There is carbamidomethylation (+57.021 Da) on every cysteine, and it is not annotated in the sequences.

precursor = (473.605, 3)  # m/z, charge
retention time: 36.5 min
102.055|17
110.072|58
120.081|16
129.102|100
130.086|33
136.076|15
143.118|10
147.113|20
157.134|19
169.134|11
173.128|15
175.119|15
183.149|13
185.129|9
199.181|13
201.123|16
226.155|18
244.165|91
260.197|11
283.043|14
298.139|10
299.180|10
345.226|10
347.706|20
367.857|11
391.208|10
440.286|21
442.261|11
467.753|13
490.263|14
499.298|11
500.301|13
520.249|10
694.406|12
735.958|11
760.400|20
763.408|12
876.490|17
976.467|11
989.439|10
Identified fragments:
- y1 +K, 147.113
- y2 +P, 244.165
- y4 +PV, 440.286
- y7 +EGH, 763.408
- y8 +L, 876.490
- b9++, 490.263
- y1-H2O, 129.102
- y1-NH3, 130.086
- y2-H2O, 226.155
- int. GHPV, 391.208
- imm. E, 102.055
- imm. H, 110.072
Proposed peptide: KVDSILEGHPVPK - 90%
Chemical formula: C64H107N17O19 | Calculated monoisotopic mass: 1417.7929 Da | Matched intensity: 53% | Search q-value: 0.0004 | Protein: Transketolase (TKT, A0A671VZ43) | Observed mass: 1417.793 Da | Order not shown by the fragments: K1-I5, E7-H9, P10-V11

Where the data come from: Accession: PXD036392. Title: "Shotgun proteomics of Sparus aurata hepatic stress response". Organism(s): Sparus aurata. Proteolysis was carried out with trypsin. Spectra were acquired on Q Exactive.